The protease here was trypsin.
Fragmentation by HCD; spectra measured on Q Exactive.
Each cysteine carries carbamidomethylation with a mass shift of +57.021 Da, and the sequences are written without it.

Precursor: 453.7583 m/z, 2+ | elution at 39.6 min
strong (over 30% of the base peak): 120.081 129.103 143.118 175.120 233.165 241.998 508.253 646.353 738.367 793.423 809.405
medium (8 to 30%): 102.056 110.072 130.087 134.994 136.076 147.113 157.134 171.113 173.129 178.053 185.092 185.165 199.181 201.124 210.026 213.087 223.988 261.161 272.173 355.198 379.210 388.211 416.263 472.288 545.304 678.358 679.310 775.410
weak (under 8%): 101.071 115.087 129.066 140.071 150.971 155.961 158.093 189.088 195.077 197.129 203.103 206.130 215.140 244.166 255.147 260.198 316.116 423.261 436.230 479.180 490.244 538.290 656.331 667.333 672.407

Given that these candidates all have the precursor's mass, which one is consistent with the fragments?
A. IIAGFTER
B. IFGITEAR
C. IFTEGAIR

C = IFTEGAIR.

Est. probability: 99%
Peak labels:
102.056	immonium E
120.081	immonium F
158.093	y1-NH3
175.120	y1
233.165	a2
261.161	b2
388.211	y7-H2O++
416.263	y4
545.304	y5
646.353	y6
775.410	y7-H2O
793.423	y7